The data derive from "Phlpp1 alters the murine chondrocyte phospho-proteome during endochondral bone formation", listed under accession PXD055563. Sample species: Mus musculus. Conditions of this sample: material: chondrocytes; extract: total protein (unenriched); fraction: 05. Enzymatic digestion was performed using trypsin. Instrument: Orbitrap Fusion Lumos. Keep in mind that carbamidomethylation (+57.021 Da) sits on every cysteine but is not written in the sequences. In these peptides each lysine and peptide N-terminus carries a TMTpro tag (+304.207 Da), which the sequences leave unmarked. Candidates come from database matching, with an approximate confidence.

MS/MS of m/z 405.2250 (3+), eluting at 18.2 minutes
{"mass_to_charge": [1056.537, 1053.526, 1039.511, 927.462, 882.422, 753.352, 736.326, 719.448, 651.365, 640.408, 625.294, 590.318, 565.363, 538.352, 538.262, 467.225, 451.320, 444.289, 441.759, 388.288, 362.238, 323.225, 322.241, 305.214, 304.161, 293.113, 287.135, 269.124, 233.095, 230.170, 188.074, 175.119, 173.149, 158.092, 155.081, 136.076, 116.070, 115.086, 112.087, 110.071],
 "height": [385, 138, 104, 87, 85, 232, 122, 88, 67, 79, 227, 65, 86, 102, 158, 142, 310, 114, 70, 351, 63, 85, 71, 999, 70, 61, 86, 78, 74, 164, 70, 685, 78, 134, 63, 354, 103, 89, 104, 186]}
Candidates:
1. RQSAYER | very high, 99%
Chemical formula: C45[13C]7H85N15[15N]2O16
Intensity explained: 50%
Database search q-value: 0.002
Organism: Mus musculus
Precursor neutral mass: 1212.653 Da
Residues the ladder does not order: none
Labelled peaks: 112.087 -> imm(R-NH3); 136.076 -> imm(Y); 158.092 -> y1-NH3; 175.119 -> y1; 287.135 -> y2-NH3; 304.161 -> y2; 305.214 -> tag ion; 467.225 -> y3; 538.262 -> y4; 625.294 -> y5; 736.326 -> y6-NH3; 753.352 -> y6